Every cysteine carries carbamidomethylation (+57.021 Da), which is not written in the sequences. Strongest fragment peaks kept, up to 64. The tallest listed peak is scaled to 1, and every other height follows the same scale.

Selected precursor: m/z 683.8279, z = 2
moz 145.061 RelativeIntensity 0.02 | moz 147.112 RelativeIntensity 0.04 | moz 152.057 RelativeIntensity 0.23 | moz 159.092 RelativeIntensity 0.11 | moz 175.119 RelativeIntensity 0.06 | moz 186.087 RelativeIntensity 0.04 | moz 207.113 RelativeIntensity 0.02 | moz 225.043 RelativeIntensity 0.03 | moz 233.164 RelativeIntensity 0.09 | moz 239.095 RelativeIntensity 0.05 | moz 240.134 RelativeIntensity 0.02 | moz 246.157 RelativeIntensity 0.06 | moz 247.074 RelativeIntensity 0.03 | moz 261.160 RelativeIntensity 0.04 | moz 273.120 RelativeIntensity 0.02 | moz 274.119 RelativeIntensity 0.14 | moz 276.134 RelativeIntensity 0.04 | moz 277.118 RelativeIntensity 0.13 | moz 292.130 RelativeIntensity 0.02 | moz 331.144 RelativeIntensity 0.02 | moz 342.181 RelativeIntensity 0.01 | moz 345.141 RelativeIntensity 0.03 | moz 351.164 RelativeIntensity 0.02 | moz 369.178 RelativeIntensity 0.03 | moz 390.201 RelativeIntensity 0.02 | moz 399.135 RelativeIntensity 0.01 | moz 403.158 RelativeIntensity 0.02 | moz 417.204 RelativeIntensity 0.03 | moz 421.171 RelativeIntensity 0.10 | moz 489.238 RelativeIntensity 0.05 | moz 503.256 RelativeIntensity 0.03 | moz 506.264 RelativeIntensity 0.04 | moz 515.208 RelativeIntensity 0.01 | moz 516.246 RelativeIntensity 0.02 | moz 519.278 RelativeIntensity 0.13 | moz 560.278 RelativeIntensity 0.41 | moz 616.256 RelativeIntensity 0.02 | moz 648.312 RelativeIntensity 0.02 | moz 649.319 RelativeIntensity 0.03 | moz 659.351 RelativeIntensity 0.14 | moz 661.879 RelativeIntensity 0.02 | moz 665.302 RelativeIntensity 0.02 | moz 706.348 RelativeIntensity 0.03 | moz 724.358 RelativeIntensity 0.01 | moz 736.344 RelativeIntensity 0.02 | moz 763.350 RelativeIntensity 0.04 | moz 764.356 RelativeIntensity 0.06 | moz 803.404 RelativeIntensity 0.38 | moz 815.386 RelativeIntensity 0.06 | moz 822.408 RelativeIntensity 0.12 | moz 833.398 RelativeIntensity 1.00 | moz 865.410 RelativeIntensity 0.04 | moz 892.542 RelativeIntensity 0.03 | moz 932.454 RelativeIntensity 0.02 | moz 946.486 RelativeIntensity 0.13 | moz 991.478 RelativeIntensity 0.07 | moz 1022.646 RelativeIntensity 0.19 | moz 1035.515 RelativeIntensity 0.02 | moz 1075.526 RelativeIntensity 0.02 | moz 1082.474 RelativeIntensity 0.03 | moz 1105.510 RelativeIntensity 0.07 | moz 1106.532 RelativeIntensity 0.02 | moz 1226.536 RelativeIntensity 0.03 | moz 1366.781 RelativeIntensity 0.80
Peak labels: 833.398 = y8, 274.119 = b3-H2O, 946.486 = y9, 421.171 = b4, 815.386 = y8-H2O, 147.112 = y1, 417.204 = y8 2+, 649.319 = y6, 345.141 = int. NET, 390.201 = int. FQ[+0.9840]L, 616.256 = int. PSSNET, 292.130 = b3, 145.061 = b2, 736.344 = y7, 403.158 = b4-H2O, 516.246 = b5-H2O, 1075.526 = y10, 515.208 = int. PSSNE
Sequence: GSFQ[+0.9840]LPSSNETAK - confident
Modifications: deamidation on Q4 | Chemical formula: C58H91N15O23 | Precursor mass error: +0.0 ppm | Explained intensity: 31% | Bond coverage: 7 of 12 | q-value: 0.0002 | Observed mass: 1365.641 Da | Stretches of unproven order: G1-S2, S8-A12

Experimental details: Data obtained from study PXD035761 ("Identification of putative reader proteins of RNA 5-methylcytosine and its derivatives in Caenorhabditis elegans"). Sample origin: Caenorhabditis elegans. The proteins had been digested by trypsin. Instrument = Q Exactive. Charge deconvolution was applied to those fragments whose charge was readable.